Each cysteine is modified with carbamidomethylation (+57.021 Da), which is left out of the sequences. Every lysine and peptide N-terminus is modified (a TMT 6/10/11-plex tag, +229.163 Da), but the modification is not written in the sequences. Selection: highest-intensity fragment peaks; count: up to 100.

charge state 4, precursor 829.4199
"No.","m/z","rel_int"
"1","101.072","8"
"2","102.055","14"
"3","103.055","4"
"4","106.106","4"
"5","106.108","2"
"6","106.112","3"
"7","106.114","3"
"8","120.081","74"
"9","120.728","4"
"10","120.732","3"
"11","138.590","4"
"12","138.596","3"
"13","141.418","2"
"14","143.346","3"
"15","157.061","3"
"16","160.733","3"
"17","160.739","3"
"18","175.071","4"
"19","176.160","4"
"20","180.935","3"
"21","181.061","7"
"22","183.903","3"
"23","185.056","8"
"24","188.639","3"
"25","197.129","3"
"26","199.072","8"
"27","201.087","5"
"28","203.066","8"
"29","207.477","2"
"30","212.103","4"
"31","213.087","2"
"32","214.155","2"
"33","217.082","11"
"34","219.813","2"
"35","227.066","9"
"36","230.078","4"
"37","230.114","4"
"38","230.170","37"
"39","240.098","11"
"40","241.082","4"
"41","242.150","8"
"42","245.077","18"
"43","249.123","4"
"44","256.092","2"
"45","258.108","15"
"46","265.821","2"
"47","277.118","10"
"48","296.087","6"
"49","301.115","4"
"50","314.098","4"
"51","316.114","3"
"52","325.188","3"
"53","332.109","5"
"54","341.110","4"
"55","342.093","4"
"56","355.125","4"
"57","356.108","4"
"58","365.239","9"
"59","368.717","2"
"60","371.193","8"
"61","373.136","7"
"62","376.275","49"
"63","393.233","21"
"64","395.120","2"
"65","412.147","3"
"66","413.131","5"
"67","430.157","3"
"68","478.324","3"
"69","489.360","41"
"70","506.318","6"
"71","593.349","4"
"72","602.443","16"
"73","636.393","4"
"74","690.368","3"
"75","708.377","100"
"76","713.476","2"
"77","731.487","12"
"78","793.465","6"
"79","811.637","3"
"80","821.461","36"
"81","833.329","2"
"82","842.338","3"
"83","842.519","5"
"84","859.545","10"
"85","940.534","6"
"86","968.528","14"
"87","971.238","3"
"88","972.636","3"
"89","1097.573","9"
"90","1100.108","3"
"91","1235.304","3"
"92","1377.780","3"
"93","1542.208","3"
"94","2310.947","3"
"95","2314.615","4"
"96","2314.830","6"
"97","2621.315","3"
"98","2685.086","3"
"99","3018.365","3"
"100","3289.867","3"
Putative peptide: YISDLFESDEDNAEDEQLLQELLK (99%)
Mods: only the fixed ones | Formula: C140[13C]8H230N30[15N]2O53 | Monoisotopic mass: 3313.6495 Da | Precursor error: +0.3 ppm | Neutral mass: 3313.650 Da
Fragment matches:
ion	m/z
y(1)	376.275
y(1)^2+	188.639
y(2)	489.360
y(3)	602.443
y(4)	731.487
y(5)	859.545
y(6)	972.636
b(1)	393.233
b(2)	506.318
b(3)	593.349
b(4)	708.377
b(5)	821.461
b(6)	968.528
b(7)	1097.573
y(4)-H2O	713.476
y(5)-NH3	842.519
b(4)-H2O	690.368
a(1)	365.239
a(2)	478.324
a(5)	793.465
a(6)	940.534
int. SD-CO	175.071
int. SD-H2O	185.056
int. ES-H2O	199.072
int. AE	201.087
int. SD	203.066
int. QL-CO	214.155
int. ES	217.082
int. DE-H2O	227.066
int. DN	230.078
int. EQ-CO	230.114
int. EQ-H2O	240.098
int. QL	242.150
int. DE	245.077
int. FE-CO	249.123
int. EQ	258.108
int. FE	277.118
int. DNA	301.115
int. ESD-H2O	314.098
int. AED	316.114
int. ESD	332.109
int. DEQ-H2O	355.125
int. EQL	371.193
int. DEQ	373.136
int. EDNA	430.157
imm. Q	101.072
imm. E	102.055
imm. F	120.081
intact tag	230.170

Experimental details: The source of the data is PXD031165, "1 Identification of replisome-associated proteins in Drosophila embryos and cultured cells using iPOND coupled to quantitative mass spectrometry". The biological source of the sample is Drosophila melanogaster. Recorded for this sample: material: whole embryos; time: 3-5 h after egg laying (post-MZT); extract: iPOND streptavidin pull-down of EdU-labelled nascent chromatin; multiplexed conditions: EdU pulse and thymidine chase replicates. Digestion of the proteins employed trypsin. Fragmentation | HCD.